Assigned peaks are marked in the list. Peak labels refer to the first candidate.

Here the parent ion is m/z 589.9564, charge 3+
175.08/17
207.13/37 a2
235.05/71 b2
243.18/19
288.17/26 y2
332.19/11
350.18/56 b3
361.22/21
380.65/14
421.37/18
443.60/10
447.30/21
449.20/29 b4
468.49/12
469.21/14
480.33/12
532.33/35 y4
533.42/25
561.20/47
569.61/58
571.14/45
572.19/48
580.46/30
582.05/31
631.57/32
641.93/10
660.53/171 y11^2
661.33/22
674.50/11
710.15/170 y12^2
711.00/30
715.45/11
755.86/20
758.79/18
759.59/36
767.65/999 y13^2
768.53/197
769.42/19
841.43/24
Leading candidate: SFDVNKPGYEVDEIR
Confidence: 99%
Elemental formula: C78H118N20O27; Matched intensity: 64%; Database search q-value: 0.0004

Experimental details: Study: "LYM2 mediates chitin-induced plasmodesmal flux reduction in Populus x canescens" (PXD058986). The sample was obtained from Populus tremula x Populus alba. Proteins were subjected to digestion with trypsin. Measurements were performed with LTQ Orbitrap Velos as the instrument. Fragment masses are of low resolution, good to about 0.5 m/z.